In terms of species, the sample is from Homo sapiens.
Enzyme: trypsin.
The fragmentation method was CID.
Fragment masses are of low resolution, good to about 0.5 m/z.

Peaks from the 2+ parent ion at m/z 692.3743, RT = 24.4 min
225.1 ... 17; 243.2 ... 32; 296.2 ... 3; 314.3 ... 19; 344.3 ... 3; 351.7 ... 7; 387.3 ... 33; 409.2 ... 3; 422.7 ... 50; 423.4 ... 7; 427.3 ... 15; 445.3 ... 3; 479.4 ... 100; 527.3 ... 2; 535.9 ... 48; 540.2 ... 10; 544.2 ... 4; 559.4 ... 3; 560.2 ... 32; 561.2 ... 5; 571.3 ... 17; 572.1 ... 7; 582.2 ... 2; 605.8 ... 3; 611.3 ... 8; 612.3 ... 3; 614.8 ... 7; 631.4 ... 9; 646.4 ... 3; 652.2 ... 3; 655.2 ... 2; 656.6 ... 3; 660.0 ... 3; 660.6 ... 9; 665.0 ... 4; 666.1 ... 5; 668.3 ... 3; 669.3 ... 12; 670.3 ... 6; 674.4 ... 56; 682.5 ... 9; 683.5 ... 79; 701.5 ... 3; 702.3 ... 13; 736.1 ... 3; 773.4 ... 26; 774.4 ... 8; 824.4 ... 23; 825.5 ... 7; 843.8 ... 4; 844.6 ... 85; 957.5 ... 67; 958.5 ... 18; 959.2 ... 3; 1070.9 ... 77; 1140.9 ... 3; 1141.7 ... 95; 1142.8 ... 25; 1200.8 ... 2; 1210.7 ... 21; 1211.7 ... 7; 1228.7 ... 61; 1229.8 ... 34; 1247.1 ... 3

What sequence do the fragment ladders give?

Neutral mass 1382.734 Da (precursor m/z 692.3743, 2+).

From the C-terminus, the y series, with water plus one proton (19.018) as its origin:
y2 243.2: +224.2 = tentatively H + S, order unknown
y3 314.3: +71.1 = A
y5 540.2: +225.9 = tentatively E + P, or L/I + L/I, order unknown
y6 611.3: +71.1 = A
y7 682.5: +71.2 = A
y9 824.4: +141.9 = a mass that would fit A + A
How far from the last y ion to MH+? 559.3 = an unassigned stretch

Beginning at a proton (1.007), read the b ions from the N-terminus:
b1 344.3: +343.3 = N with the terminal +229.16
b2 445.3: +101.0 = T
b3 560.2: +114.9 = D
b4 631.4: +71.2 = A
b5 702.3: +70.9 = A
b6 773.4: +71.1 = A
b7 844.6: +71.2 = A
b8 957.5: +112.9 = L/I
b10 1141.7: +184.2 = tentatively A + L/I, or P + S, order unknown
b11 1228.7: +87.0 = S
Final b -> MH+ less water: 137.0 = H

Joining the ladders at b 957.5 and y 314.3: 112.9 = L/I

We match the spectrum to (+229.16)-NTDAAAALLASH, calculated mass 1382.736 Da. The masses do not tell L from I, so that choice is not read from the ladders.

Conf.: 99%
Ion assignments: 225.1 -> y2-H2O; 243.2 -> y2; 296.2 -> y3-H2O; 314.3 -> y3; 344.3 -> b1; 409.2 -> y4-H2O; 427.3 -> y4 or b2-H2O; 445.3 -> b2; 540.2 -> y5; 560.2 -> b3; 561.2 -> b3 isotope; 611.3 -> y6; 612.3 -> y6 isotope; 631.4 -> b4; 674.4 -> a5; 682.5 -> y7; 683.5 -> prec-H2O++; 702.3 -> b5; 773.4 -> b6; 774.4 -> b6 isotope; 824.4 -> y9; 825.5 -> y9 isotope; 844.6 -> b7; 957.5 -> b8; 958.5 -> b8 isotope; 1141.7 -> b10; 1142.8 -> b10 isotope; 1200.8 -> a11; 1210.7 -> b11-H2O; 1228.7 -> b11; 1229.8 -> b11 isotope